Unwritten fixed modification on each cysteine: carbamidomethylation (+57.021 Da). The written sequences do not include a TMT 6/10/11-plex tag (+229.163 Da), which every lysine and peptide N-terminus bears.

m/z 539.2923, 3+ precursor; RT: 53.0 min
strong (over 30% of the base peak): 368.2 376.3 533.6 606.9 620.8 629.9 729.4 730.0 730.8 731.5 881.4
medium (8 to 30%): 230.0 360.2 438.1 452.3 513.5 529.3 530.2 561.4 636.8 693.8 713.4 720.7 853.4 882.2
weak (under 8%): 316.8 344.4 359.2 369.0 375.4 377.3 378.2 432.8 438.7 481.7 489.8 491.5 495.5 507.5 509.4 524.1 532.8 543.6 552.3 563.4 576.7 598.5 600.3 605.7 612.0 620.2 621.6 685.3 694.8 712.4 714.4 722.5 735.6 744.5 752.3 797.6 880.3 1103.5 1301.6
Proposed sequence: NFFNELSHK plus a sodium ion in place of a proton (+21.982 Da), site not determined
Confidence in the match: 0.90
Not ruled out: nothing close
Matched peaks: 344.4 b1, 359.2 y1-NH3, 376.3 y1, 377.3 y1 isotope, 432.8 y5(2+), 452.3 b5(2+), 489.8 y6(2+), 491.5 b2, 513.5 y2, 533.6 precursor-H2O(3+), 552.3 b7(2+), 563.4 y7(2+), 600.3 y3, 620.8 b8(2+), 636.8 y8(2+), 713.4 y4, 714.4 y4 isotope, 752.3 b4, 1103.5 b7

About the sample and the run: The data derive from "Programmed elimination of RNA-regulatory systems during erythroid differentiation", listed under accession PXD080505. The study's record names Homo sapiens and Mus musculus. The sample: material: sorted blood reticulocytes; method: TMT multiplexed, SPS-MS3 with FAIMS; fraction: BPRP fraction 03. Cleaved with trypsin. The experiment used CID for fragmentation. Fragment tolerance: 0.5 m/z.